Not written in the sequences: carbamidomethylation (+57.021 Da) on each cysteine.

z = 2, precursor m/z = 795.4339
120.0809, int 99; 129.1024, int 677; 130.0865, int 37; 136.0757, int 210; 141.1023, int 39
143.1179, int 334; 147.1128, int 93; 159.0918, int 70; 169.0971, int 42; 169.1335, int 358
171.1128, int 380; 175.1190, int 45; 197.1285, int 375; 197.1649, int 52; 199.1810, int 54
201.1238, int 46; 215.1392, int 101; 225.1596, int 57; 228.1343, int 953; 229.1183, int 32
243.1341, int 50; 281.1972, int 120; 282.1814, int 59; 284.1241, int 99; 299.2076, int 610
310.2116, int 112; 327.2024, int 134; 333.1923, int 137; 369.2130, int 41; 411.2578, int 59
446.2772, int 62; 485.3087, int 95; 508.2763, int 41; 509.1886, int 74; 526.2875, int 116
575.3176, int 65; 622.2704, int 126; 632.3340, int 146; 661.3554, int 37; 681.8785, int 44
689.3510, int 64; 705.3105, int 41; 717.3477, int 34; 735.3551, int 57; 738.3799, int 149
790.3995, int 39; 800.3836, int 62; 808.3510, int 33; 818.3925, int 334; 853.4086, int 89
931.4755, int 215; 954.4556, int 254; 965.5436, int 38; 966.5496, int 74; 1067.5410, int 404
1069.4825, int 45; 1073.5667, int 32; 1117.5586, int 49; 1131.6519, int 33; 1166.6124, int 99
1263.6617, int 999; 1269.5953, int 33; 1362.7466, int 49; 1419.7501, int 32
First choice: GIGVPVITDYEIWK
Confidence: 0.85
Alternatives: GIGVPVITDYELWK (0.10)
The I/L forms fit the peaks equally well.
Chemical formula: C76H116N16O21
Calculated monoisotopic mass: 1588.8501 Da
Backbone bonds with an ion: 12 of 13
Precursor neutral mass: 1588.853 Da
Peaks accounted for (best match):
129.1024  y1-H2O
130.0865  y1-NH3
136.0757  imm(Y)
143.1179  a2
147.1128  y1
159.0918  imm(W)
169.1335  int VP-CO
171.1128  b2
197.1285  int VP
215.1392  int IT
228.1343  b3
243.1341  int EI
299.2076  a4
310.2116  int PVI
327.2024  b4
333.1923  y2
411.2578  int PVIT
446.2772  y3
509.1886  int TDYE
526.2875  int PVITD
575.3176  y4
632.3340  y10²⁺
689.3510  int PVITDY
738.3799  y5
853.4086  y6
954.4556  y7
1067.5410  y8
1166.6124  y9
1263.6617  y10
1419.7501  y12

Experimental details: Sample conditions: organism: microbial mat metagenome (Epsilon- and Gammaproteobacteria); material: filamentous microbial biofilm; setting: shallow-water marine gas vent, about 3 m depth; extract: total protein, Laemmli buffer and urea, in-gel trypsin digest; method: label-free nanoLC-MS/MS, C18, Q Exactive HF, data-dependent acquisition. Peptides were generated by digestion with trypsin.